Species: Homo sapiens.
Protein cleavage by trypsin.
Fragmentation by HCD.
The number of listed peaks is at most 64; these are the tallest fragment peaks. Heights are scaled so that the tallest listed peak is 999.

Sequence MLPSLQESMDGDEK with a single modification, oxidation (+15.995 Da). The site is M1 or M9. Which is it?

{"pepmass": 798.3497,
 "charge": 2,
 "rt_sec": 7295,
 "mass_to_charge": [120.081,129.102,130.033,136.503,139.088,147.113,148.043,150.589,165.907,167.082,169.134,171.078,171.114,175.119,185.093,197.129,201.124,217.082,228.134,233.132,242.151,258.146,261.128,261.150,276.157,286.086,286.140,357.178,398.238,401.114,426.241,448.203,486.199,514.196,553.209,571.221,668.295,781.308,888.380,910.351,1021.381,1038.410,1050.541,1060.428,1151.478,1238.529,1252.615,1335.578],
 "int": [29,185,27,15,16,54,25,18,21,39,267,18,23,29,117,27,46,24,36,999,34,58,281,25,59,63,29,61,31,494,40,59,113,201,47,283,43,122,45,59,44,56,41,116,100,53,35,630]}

The modified site is M1, giving M[Oxidation]LPSLQESMDGDEK. What is seen for b2 at 261.128, y7 at 781.308 and y12 at 1335.578 fits M1 and does not fit M9.

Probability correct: 0.99
Peak identities:
- y1, 147.113
- y2, 276.157
- y4, 448.203
- y7, 781.308
- y8, 910.351
- y9, 1038.410
- y11, 1238.529
- y12, 1335.578
- y12++, 668.295
- b2, 261.128
- y1-H2O, 129.102
- y2-H2O, 258.146
- y9-NH3, 1021.381
- b2-CH4SO, 197.129
- a2, 233.132
- int. PS-H2O, 167.082
- int. PS, 185.093
- int. SL, 201.124
- int. ES, 217.082
- int. LQ, 242.151